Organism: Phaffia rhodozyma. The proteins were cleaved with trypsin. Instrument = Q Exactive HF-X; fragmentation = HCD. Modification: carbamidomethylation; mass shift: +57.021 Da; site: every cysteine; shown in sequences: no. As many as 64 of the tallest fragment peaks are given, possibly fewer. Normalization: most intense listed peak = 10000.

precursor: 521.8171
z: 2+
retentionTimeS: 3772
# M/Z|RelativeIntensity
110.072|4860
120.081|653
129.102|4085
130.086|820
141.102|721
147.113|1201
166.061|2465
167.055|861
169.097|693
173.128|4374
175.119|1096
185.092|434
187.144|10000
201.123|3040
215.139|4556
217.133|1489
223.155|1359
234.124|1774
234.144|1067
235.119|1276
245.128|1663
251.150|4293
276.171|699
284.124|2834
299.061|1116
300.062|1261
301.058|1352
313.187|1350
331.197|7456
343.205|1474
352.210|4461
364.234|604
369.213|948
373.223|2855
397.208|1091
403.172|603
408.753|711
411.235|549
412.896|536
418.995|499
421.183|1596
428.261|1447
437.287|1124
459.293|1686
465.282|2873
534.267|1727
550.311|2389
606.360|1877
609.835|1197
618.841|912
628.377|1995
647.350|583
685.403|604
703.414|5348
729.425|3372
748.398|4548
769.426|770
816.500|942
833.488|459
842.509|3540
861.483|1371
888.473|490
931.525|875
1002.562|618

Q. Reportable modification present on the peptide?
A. None to report.

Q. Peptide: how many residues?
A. The peptide is 10 residues long.

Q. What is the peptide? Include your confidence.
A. TVITSLPGVR (0.99)

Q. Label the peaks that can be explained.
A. 173.128 is a2+, 175.119 is y1+, 201.123 is b2+, 411.235 is y4-NH3+, 428.261 is y4+, 628.377 is y6+, 729.425 is y7+, 842.509 is y8+
Apparently also in the isolation window: TLIHPADLPFKPSK (3+), giving 147.113 is y1+, 215.139 is b2+, 234.144 is y2+, 331.197 is y3+, 459.293 is y4+, 465.282 is b4+, 606.360 is y5+, 703.414 is y6+, 748.398 is b7+, 816.500 is y7+, 861.483 is b8+, 931.525 is y8+, 1002.562 is y9+